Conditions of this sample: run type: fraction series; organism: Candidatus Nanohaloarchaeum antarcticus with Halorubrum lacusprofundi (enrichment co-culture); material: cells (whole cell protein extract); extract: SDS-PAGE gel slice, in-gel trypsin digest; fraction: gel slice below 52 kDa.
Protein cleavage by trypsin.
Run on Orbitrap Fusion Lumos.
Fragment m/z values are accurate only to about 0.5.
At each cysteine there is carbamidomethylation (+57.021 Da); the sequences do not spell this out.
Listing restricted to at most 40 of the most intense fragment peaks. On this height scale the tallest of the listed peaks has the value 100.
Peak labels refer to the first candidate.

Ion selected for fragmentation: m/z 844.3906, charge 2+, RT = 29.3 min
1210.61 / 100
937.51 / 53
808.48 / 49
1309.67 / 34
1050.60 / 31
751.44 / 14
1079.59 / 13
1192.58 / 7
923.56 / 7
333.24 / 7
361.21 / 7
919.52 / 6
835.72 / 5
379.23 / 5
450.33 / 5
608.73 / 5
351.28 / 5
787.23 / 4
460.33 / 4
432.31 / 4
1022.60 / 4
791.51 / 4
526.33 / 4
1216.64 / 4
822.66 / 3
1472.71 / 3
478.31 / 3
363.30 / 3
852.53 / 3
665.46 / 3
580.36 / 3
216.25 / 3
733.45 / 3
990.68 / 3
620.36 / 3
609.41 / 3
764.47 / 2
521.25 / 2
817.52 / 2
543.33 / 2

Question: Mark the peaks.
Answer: 363.30 y3 | 526.33 y4 | 808.48 y7 | 937.51 y8 | 1050.60 y9 | 1210.61 y10 | 1309.67 y11 | 1472.71 y12 | 216.25 b3 | 379.23 b4 | 478.31 b5 | 791.51 y7-NH3 | 1192.58 y10-H2O | 361.21 b4-H2O | 460.33 b5-H2O | 620.36 b6-H2O | 351.28 a4 | 450.33 a5 | 852.53 a8 | 751.44 y6 or b7

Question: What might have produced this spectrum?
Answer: GGTYVCIEGPQYSTR 99%

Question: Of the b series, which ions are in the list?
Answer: b3, b4 and b5.